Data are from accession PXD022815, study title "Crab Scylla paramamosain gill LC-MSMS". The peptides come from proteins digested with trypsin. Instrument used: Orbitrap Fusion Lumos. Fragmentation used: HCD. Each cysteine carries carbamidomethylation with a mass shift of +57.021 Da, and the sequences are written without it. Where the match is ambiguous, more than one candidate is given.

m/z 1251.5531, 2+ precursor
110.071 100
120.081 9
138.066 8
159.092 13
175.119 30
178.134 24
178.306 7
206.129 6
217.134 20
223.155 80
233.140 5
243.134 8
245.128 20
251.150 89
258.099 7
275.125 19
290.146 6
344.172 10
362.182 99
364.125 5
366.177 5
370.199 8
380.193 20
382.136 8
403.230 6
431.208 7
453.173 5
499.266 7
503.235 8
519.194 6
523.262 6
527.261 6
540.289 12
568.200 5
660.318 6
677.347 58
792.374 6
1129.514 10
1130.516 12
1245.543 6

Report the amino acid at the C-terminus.
It is arginine (R).

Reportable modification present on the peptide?
Negative.

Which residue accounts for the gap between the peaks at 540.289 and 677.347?
A difference of 137.058 is observed; it matches histidine (H), residue mass 137.059.

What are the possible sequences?
HLEFPFWWDDAHEDHHIDR
Confidence in the match: near certain

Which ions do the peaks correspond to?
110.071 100 imm. H
120.081 9 imm. F
138.066 8 ?
159.092 13 imm. W
175.119 30 y1
178.134 24 ?
178.306 7 ?
206.129 6 ?
217.134 20 internal-FP-CO
223.155 80 a2
233.140 5 b2-H2O
243.134 8 internal-LE
245.128 20 internal-FP
251.150 89 b2
258.099 7 ?
275.125 19 internal-HH
290.146 6 y2
344.172 10 ?
362.182 99 b3-H2O
364.125 5 internal-HED-H2O
366.177 5 internal-HID
370.199 8 ?
380.193 20 b3
382.136 8 internal-HED
403.230 6 y3
431.208 7 internal-PFW
453.173 5 internal-DAHE
499.266 7 a4
503.235 8 internal-DHHI
519.194 6 internal-HEDH
523.262 6 y4-NH3
527.261 6 b4
540.289 12 y4
568.200 5 ?
660.318 6 y5-NH3
677.347 58 y5
792.374 6 y6
1129.514 10 y9
1130.516 12 y9 isotope
1245.543 6 ?

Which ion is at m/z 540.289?
You are looking at y4 at m/z 540.289, which corresponds to the last 4 residues (HIDR), charge 1+.